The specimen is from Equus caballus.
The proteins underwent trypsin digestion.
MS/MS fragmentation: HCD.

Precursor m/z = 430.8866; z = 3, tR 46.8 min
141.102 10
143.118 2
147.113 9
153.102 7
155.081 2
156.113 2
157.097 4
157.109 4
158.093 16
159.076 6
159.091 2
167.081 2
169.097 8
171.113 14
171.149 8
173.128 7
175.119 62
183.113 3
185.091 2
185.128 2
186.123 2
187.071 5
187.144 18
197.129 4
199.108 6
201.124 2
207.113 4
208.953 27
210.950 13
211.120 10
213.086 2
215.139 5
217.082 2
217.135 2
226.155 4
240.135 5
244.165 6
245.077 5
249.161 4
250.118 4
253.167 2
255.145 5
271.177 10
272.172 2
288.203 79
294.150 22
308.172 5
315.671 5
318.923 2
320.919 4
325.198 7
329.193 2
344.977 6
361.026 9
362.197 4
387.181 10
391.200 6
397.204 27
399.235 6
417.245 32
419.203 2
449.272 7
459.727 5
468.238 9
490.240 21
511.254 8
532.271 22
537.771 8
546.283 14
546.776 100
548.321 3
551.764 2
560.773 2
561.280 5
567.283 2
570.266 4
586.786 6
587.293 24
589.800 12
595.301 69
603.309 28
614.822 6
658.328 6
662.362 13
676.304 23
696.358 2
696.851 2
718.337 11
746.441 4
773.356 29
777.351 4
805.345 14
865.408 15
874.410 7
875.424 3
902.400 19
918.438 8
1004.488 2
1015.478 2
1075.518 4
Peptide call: TPARFDADELR
ID confidence: 99%
Modifications: none | Monoisotopic mass: 1289.6364 Da | Precursor neutral mass: 1289.638 Da | Stretches of unproven order: none
Marked peaks: 141.102 [internal-PA-CO] | 157.109 [y1-H2O+] | 158.093 [y1-NH3+] | 159.076 [internal-DA-CO] | 169.097 [internal-PA] | 171.113 [a2+] | 175.119 [y1+] | 187.071 [internal-DA] | 199.108 [b2+] | 217.082 [internal-DE-CO] | 245.077 [internal-DE] | 271.177 [y2-NH3+] | 288.203 [y2+] | 325.198 [internal-PAR] | 397.204 [y10+++] | 399.235 [y3-H2O+] | 417.245 [y3+] | 419.203 [internal-RFD] | 490.240 [internal-ARFD] | 511.254 [y8++] | 532.271 [y4+] | 537.771 [y9-H2O++] | 546.776 [y9++] | 586.786 [y10-NH3++] | 587.293 [internal-PARFD] | 595.301 [y10++] | 603.309 [y5+] | 658.328 [internal-PARFDA] | 718.337 [y6+] | 865.408 [y7+] | 874.410 [b8+] | 1004.488 [y8-NH3+] | 1075.518 [y9-NH3+]